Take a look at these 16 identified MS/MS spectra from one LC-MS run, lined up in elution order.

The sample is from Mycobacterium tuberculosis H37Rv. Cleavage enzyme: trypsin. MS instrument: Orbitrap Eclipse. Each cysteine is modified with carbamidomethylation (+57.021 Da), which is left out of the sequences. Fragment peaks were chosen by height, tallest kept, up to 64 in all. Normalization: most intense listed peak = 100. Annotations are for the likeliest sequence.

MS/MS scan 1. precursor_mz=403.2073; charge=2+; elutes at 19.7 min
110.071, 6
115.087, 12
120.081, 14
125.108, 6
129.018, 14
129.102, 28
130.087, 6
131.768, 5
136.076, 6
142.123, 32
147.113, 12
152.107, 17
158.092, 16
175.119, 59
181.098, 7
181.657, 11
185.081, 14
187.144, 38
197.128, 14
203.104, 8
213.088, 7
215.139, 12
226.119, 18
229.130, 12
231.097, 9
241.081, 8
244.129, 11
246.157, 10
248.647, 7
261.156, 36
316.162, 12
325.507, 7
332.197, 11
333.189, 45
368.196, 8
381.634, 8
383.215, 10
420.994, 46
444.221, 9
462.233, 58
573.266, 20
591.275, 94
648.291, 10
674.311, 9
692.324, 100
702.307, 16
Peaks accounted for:
m/z 175.119: y1+ +R
m/z 246.157: y2+ +A
m/z 333.189: y3+ +S
m/z 462.233: y4+ +E
m/z 591.275: y5+ +E
m/z 692.324: y6+ +T
m/z 215.139: b2+ +LT
m/z 158.092: y1-NH3+
m/z 229.130: y2-NH3+
m/z 316.162: y3-NH3+
m/z 444.221: y4-H2O+
m/z 573.266: y5-H2O+
m/z 674.311: y6-H2O+
m/z 197.128: b2-H2O+
m/z 187.144: a2+
m/z 203.104: internal-TE-CO
m/z 213.088: internal-TE-H2O
m/z 231.097: internal-TE
Assignment: LTEESAR - 99%
Precursor neutral mass: 804.400 Da

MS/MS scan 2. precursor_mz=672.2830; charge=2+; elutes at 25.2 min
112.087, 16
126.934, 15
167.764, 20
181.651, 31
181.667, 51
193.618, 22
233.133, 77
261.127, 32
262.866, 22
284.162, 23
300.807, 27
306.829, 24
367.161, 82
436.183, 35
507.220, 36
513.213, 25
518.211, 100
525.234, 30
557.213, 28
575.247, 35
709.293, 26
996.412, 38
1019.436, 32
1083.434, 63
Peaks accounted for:
m/z 709.293: y6+
m/z 996.412: y9+ +SEA
m/z 1083.434: y10+ +S
m/z 261.127: b2+ +M[Oxidation]I
m/z 1019.436: y10-CH4SO+
m/z 284.162: b3-CH4SO+
m/z 233.133: a2+
m/z 112.087: Imm-R-NH3
Assignment: M[Oxidation]ISSEAAM[Oxidation]DNSR - 90%
Precursor neutral mass: 1342.551 Da

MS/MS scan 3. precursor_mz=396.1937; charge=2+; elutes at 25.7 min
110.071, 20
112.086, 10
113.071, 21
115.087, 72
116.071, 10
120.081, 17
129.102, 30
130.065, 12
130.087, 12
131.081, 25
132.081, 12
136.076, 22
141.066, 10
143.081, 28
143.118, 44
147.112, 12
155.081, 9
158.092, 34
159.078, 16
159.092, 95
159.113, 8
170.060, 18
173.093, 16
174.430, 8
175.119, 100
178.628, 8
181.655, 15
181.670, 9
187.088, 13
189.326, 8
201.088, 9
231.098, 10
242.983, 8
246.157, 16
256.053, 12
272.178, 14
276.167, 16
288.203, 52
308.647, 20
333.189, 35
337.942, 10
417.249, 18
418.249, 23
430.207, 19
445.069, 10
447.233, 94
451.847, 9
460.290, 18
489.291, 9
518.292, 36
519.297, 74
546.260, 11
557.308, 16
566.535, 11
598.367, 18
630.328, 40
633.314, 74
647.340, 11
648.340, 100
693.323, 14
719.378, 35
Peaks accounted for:
m/z 175.119: y1+ +R
m/z 276.167: y2+ +T
m/z 333.189: y3+ +G
m/z 447.233: y4+ +N
m/z 633.314: y5+ +W
m/z 159.078: b2+ +GT
m/z 158.092: y1-NH3+
m/z 430.207: y4-NH3+
m/z 308.647: y5-NH3++
m/z 141.066: b2-H2O+
m/z 131.081: a2+
m/z 112.086: Imm-R-NH3
m/z 159.092: Imm-W
Assignment: GTWNGTR - 98%
Precursor neutral mass: 790.373 Da

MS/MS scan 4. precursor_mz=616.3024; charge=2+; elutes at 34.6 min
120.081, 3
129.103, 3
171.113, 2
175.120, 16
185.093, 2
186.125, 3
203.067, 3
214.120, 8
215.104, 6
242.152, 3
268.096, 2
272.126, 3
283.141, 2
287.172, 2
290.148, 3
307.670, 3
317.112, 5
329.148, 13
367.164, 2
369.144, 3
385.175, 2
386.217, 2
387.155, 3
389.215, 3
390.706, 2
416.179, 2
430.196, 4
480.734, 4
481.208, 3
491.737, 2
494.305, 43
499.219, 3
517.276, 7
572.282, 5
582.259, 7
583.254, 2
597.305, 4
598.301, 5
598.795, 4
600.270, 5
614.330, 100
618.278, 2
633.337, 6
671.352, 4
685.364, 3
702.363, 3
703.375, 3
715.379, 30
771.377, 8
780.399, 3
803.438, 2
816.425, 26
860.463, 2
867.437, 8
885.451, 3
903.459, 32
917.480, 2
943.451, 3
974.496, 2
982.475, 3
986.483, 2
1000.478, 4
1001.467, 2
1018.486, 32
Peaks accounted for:
m/z 175.120: y1+ +R
m/z 290.148: y2+ +D
m/z 389.215: y3+ +V
m/z 517.276: y5+ +GA
m/z 614.330: y6+ +P
m/z 307.670: y6++
m/z 715.379: y7+ +T
m/z 816.425: y8+ +T
m/z 903.459: y9+ +S
m/z 1018.486: y10+ +D
m/z 214.120: b3+ +GGV
m/z 329.148: b4+ +D
m/z 416.179: b5+ +S
m/z 618.278: b7+ +TT
m/z 597.305: y6-NH3+
m/z 885.451: y9-H2O+
m/z 1000.478: y10-H2O+
m/z 1001.467: y10-NH3+
m/z 499.219: b6-H2O+
m/z 600.270: b7-H2O+
m/z 186.125: a3+
m/z 171.113: internal-AV
m/z 203.067: internal-DS
m/z 215.104: internal-VD
m/z 272.126: internal-GVD
Assignment: GGVDSTTPGAVDR - 99%
Precursor neutral mass: 1230.590 Da

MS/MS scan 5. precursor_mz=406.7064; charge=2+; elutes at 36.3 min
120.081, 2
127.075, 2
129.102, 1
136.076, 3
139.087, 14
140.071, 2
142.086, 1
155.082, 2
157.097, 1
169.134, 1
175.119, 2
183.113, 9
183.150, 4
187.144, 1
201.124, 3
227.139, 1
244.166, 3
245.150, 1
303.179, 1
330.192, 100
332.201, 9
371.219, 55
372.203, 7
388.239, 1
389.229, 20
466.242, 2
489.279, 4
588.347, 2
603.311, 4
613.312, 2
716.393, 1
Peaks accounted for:
m/z 175.119: y1+ +R
m/z 303.179: y2+ +Q
m/z 466.242: y3+ +Y
m/z 120.081: Imm-F
m/z 136.076: Imm-Y
Assignment: AGFAYQR - 90%
Precursor neutral mass: 811.398 Da

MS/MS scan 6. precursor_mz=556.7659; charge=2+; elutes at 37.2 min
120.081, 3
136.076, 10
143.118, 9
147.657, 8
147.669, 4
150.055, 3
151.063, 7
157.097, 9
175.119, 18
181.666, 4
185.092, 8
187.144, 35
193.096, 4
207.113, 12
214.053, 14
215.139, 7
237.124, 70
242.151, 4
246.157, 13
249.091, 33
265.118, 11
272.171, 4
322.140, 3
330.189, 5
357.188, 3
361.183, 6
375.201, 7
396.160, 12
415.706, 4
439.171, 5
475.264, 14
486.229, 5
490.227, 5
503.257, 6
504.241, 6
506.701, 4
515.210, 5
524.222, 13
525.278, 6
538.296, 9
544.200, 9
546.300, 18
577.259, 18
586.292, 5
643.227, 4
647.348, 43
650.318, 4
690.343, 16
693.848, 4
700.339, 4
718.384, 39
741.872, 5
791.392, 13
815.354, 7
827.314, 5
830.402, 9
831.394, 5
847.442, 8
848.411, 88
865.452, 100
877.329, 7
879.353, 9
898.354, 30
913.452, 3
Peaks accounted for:
m/z 175.119: y1+ +R
m/z 361.183: y3+ +GE
m/z 490.227: y4+ +E
m/z 577.259: y5+ +S
m/z 690.343: y6+ +L
m/z 791.392: y7+ +T
m/z 848.411: y8+ +G
m/z 265.118: b2+ +TY
m/z 322.140: b3+ +G
m/z 830.402: y8-H2O+
m/z 415.706: y8-H2O++
m/z 237.124: a2+
m/z 136.076: Imm-Y
Assignment: TYGTLSEGER - 99%
Precursor neutral mass: 1111.517 Da
Probable second peptide in the scan: TM[Oxidation]FATAGAATR (2+, m/z 557.27): b2+ 249.091, b3+ 396.160, y5+ 475.264, y6+ 546.300, y7+ 647.348, y8+ 718.384, y9+ 865.452

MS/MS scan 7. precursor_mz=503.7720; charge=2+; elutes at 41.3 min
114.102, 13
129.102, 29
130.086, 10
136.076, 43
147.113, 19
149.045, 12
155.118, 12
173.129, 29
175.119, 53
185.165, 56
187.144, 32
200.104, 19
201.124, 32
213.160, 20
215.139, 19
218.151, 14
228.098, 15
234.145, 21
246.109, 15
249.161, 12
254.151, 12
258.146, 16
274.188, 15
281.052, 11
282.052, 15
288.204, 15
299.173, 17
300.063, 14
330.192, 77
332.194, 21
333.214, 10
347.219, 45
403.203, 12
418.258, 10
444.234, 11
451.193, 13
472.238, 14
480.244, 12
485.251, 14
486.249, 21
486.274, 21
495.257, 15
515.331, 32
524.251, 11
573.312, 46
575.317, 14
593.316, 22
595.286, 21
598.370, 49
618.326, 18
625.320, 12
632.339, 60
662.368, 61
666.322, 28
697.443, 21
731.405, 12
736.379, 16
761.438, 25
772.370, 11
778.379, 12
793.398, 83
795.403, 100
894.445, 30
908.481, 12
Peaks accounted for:
m/z 175.119: y1+ +R
m/z 274.188: y2+ +V
m/z 515.331: y4+ +QI
m/z 662.368: y5+ +M[Oxidation]
m/z 761.438: y6+ +V
m/z 246.109: b3+ +SGT
m/z 598.370: y5-CH4SO+
m/z 228.098: b3-H2O+
m/z 495.257: precursor-NH3++
Assignment: SGTVM[Oxidation]QIVR - 90%
Precursor neutral mass: 1005.529 Da
Probable second peptide in the scan: LTGYGGGINR (2+, m/z 504.27): b2+ 215.139, y6+ 573.312, y7+ 736.379, y8+ 793.398, y9+ 894.445

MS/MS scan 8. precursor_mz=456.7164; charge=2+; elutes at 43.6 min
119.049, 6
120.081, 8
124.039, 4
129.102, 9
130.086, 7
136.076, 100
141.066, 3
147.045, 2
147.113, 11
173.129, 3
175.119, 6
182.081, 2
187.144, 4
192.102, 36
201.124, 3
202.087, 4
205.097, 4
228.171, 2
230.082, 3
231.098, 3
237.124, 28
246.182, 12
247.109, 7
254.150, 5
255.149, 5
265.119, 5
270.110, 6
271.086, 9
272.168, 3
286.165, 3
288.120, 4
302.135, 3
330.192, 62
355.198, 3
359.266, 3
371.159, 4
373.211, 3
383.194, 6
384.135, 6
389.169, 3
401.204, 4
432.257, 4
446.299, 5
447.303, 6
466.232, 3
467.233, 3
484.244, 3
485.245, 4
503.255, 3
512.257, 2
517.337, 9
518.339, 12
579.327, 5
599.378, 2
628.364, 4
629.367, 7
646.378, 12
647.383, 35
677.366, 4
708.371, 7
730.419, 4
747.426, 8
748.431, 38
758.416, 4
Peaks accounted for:
m/z 175.119: y1+ +R
m/z 432.257: y4+ +TVG
m/z 579.327: y5+ +F
m/z 708.371: y6+ +E
m/z 141.066: b2-CH4SO+
m/z 270.110: b3-CH4SO+
m/z 120.081: Imm-F
Assignment: GM[Oxidation]EFTVGR - 90%
Precursor neutral mass: 911.418 Da
Probable second peptide in the scan: YTEASLVK (2+, m/z 455.75): y1+ 147.113, y2+ 246.182, b2+ 265.119, y3+ 359.266, y4+ 446.299, y5+ 517.337, y6+ 646.378, y7+ 747.426

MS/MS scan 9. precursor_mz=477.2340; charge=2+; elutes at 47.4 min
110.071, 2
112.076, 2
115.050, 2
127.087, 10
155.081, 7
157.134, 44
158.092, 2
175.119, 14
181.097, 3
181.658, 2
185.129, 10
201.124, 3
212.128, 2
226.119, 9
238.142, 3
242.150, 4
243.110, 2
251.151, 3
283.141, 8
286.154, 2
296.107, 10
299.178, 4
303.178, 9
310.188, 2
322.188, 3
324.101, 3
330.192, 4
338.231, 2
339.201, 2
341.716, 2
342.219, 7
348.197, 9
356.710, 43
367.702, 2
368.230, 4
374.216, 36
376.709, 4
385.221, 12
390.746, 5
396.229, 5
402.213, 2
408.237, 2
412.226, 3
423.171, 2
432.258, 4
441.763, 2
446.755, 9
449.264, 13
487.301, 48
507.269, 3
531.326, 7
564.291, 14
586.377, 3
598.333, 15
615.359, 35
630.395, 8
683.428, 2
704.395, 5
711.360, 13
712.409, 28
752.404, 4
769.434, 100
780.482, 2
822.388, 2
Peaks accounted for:
m/z 175.119: y1+ +R
m/z 322.188: y2+ +F
m/z 507.269: y4+ +GQ
m/z 564.291: y5+ +G
m/z 711.360: y6+ +F
m/z 115.050: b2+ +GG
m/z 243.110: b3+ +Q
m/z 158.092: y1-NH3+
m/z 822.388: y7-NH3+
Assignment: GGQFGGQFR - 90%
Precursor neutral mass: 952.453 Da
Probable second peptide in the scan: ALGPQLAQR (2+, m/z 477.28): b2+ 185.129, b3+ 242.150, y2+ 303.178, b4+ 339.201, y3+ 374.216, y4+ 487.301, y5+ 615.359, y6+ 712.409, y7+ 769.434

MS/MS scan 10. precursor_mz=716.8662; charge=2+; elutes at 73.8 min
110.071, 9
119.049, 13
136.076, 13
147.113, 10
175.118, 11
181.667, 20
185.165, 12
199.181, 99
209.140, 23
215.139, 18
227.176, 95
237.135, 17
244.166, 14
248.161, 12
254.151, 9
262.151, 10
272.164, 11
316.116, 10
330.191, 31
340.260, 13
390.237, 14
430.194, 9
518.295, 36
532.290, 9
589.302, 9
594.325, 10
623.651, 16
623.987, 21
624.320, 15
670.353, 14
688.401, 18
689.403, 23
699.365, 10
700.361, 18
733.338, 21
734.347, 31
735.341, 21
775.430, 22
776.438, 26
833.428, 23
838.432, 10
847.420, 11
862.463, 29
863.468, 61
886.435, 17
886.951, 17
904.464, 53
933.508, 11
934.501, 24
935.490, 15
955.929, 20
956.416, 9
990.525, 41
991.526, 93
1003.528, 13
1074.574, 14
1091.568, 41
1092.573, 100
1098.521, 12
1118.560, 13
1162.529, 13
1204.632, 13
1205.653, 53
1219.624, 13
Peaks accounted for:
m/z 175.118: y1+ +R
m/z 589.302: y6+
m/z 833.428: y8+ +ML
m/z 904.464: y9+ +A
m/z 1003.528: y10+ +V
m/z 1074.574: y11+ +A
m/z 430.194: b5+
Assignment: TAADAVAMLNAGATR - 90%
Precursor neutral mass: 1431.718 Da

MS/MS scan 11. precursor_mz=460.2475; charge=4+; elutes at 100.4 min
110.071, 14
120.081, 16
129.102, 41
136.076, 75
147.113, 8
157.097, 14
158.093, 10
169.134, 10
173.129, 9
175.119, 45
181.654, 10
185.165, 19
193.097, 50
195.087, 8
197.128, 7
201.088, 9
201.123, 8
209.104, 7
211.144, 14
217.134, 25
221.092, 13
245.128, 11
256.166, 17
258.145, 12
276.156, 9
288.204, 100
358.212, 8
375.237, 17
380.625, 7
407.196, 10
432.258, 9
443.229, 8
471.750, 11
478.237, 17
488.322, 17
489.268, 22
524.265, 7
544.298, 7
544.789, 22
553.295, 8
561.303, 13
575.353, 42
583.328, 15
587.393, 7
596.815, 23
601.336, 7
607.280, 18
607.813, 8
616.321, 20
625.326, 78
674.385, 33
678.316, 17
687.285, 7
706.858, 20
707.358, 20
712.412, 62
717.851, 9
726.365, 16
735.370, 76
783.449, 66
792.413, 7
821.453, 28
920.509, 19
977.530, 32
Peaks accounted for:
m/z 175.119: y1+ +R
m/z 288.204: y2+ +L
m/z 375.237: y3+ +S
m/z 488.322: y4+ +L
m/z 575.353: y5+ +S
m/z 712.412: y6+ +H
m/z 783.449: y7+ +A
m/z 920.509: y8+ +H
m/z 977.530: y9+ +G
m/z 489.268: y9++
m/z 553.295: y10++ +Q
m/z 596.815: y11++ +S
m/z 625.326: y12++ +G
m/z 706.858: y13++ +Y
m/z 735.370: y14++ +G
m/z 561.303: y16+++ +VI
m/z 157.097: b2+ +VG
m/z 256.166: b3+ +V
m/z 158.093: y1-NH3+
m/z 358.212: y3-NH3+
m/z 544.298: y10-H2O++
m/z 544.789: y10-NH3++
m/z 616.321: y12-H2O++
m/z 726.365: y14-H2O++
m/z 129.102: a2+
m/z 173.129: internal-SL-CO
m/z 193.097: internal-GY-CO
m/z 195.087: internal-GH
m/z 201.123: internal-SL
m/z 209.104: internal-HA
m/z 221.092: internal-GY
m/z 110.071: Imm-H
m/z 136.076: Imm-Y
m/z 707.358: y13++ iso1
Assignment: VGVIGYGSQGHAHSLSLR - 99%
Precursor neutral mass: 1836.961 Da

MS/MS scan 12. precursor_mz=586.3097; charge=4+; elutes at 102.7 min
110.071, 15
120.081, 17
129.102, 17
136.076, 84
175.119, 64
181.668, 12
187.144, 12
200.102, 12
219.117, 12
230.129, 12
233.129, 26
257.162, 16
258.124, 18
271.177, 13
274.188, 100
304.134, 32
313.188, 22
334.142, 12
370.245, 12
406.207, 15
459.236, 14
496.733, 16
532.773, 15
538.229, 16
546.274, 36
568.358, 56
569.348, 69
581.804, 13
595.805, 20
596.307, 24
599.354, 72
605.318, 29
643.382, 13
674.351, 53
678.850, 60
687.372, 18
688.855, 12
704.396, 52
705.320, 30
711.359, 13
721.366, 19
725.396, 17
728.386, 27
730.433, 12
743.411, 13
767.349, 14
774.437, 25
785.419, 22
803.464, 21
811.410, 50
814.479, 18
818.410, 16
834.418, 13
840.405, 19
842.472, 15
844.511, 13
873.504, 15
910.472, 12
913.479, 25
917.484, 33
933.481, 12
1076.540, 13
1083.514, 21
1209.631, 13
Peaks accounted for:
m/z 704.396: y7+
m/z 803.464: y8+ +V
m/z 258.124: b2+ +AW
m/z 767.349: b6+
m/z 496.733: b9++ +PGA
m/z 546.274: b10++ +V
m/z 595.805: b11++ +V
m/z 688.855: b13++ +VS
m/z 129.102: y1-H2O+
m/z 370.245: y4-H2O+
m/z 687.372: y7-NH3+
m/z 811.410: b15-NH3++
m/z 230.129: a2+
m/z 581.804: precursor-H2O++++
m/z 110.071: Imm-H
m/z 136.076: Imm-Y
m/z 596.307: b11++ iso1
Assignment: AWKDEHPGAVVVSYVNTTAAVK - 90%
Precursor neutral mass: 2341.210 Da
Probable second peptide in the scan: VGM[Oxidation]VFGELVHGEVDVR (3+, m/z 586.97): y1+ 175.119, y2+ 274.188, b3+ 304.134, y6+ 674.351, y8+ 910.472, y11+ 1209.631

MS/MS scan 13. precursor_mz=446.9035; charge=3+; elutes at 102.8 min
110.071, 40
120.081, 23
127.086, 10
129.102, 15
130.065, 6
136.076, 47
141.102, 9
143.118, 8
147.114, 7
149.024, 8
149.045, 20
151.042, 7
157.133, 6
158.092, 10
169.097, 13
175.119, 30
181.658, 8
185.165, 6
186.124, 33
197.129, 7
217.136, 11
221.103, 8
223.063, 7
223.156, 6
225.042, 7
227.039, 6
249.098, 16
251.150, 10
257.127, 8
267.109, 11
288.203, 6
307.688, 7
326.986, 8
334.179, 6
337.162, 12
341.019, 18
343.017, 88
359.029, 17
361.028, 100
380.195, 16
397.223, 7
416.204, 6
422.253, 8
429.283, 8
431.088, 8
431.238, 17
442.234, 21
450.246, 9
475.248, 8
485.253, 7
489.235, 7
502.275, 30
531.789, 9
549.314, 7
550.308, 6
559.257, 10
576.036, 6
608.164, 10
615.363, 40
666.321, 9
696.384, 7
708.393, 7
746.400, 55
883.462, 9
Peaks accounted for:
m/z 175.119: y1+ +R
m/z 431.238: y4+ +NAA
m/z 502.275: y5+ +A
m/z 615.363: y6+ +L
m/z 746.400: y7+ +M
m/z 883.462: y8+ +H
m/z 442.234: y8++
m/z 158.092: y1-NH3+
m/z 485.253: y5-NH3+
m/z 186.124: a2+
m/z 257.127: internal-ANA
m/z 380.195: internal-IEH
m/z 110.071: Imm-H
Assignment: NVIEHMLANAAR - 99%
Precursor neutral mass: 1337.689 Da

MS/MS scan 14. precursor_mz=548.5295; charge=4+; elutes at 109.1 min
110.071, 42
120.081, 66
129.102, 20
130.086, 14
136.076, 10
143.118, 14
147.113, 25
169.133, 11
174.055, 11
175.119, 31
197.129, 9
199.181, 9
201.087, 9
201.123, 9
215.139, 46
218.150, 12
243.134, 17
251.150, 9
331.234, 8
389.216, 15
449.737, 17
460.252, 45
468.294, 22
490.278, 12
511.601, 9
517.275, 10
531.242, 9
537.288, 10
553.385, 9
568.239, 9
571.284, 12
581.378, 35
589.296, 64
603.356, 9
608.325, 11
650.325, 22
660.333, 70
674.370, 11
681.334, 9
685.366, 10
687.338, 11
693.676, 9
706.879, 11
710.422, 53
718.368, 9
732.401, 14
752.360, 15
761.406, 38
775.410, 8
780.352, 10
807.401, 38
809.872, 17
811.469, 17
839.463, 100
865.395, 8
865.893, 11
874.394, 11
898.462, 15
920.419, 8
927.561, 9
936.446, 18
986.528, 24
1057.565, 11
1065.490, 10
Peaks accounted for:
m/z 147.113: y1+ +K
m/z 218.150: y2+ +A
m/z 331.234: y3+ +L
m/z 674.370: y6+ +LDD
m/z 761.406: y7+ +S
m/z 898.462: y8+ +H
m/z 449.737: y8++
m/z 650.325: y18+++
m/z 243.134: b2+ +LE
m/z 780.352: b7+
m/z 129.102: y1-H2O+
m/z 130.086: y1-NH3+
m/z 201.123: y2-NH3+
m/z 215.139: a2+
m/z 752.360: a7+
m/z 110.071: Imm-H
Assignment: LEDGLDHLEGTLHSLDDLAK - 90%
Precursor neutral mass: 2190.089 Da
Probable second peptide in the scan: RIPTLEEFAEAVDR (3+, m/z 549.29): y1+ 175.119, y3+ 389.216, y4+ 460.252, b4+ 468.294, b5+ 581.378, y5+ 589.296, y6+ 660.333, b6+ 710.422, y7+ 807.401, b7+ 839.463, y8+ 936.446, b8+ 986.528, b9+ 1057.565, y9+ 1065.490

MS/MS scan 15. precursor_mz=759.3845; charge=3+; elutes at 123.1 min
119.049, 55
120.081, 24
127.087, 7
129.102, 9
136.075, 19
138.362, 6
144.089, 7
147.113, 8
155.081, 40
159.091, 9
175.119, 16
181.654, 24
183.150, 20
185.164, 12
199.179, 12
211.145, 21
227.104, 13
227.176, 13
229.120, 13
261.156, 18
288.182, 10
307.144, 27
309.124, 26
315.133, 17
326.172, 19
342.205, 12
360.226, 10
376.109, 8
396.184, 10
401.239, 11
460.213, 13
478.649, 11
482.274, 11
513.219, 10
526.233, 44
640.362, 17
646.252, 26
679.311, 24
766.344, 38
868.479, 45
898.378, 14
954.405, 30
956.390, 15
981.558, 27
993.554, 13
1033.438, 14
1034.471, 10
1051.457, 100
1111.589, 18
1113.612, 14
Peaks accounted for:
m/z 147.113: y1+ +K
m/z 307.144: y2+ +C
m/z 679.311: y6+
m/z 766.344: y7+ +S
m/z 954.405: y9+ +GM
m/z 1051.457: y10+ +P
m/z 526.233: y10++
m/z 315.133: b4+
m/z 640.362: b7+ +IVL
m/z 868.479: b9+ +LD
m/z 981.558: b10+ +L
m/z 129.102: y1-H2O+
m/z 1033.438: y10-H2O+
m/z 342.205: internal-LLD
Assignment: AGADIVLLDLMLPGMSGTDVCK - 90%
Precursor neutral mass: 2275.132 Da

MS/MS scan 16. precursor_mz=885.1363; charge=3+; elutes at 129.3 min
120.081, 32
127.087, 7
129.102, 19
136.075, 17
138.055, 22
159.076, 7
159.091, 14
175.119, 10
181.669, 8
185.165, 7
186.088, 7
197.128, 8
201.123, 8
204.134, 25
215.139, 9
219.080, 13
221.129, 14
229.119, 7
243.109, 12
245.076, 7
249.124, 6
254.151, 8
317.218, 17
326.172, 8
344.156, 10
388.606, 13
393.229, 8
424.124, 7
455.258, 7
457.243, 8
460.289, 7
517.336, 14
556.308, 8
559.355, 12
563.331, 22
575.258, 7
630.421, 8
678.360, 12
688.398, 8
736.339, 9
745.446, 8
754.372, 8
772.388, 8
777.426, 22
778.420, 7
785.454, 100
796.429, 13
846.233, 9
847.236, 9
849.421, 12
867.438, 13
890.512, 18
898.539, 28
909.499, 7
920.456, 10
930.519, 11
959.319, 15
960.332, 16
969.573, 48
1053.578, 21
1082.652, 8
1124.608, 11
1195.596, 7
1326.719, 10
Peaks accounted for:
m/z 175.119: y1+ +R
m/z 563.331: y5+
m/z 678.360: y6+ +D
m/z 777.426: y7+ +V
m/z 890.512: y8+ +L
m/z 1053.578: y9+ +Y
m/z 1124.608: y10+ +A
m/z 796.429: b7+
m/z 909.499: b8+ +L
m/z 455.258: b8++
m/z 326.172: b3-NH3+
m/z 778.420: b7-H2O+
m/z 120.081: Imm-F
m/z 136.075: Imm-Y
Assignment: DVKPENILVTASDFAYLVDFGIAR - 90%
Precursor neutral mass: 2652.387 Da
Probable second peptide in the scan: TFFGETALAAGFIDEIALPEVVVSR (3+, m/z 884.80): b2+ 249.124, y4+ 460.289, y5+ 559.355, y6+ 688.398, y7+ 785.454, y8+ 898.539, y9+ 969.573, y10+ 1082.652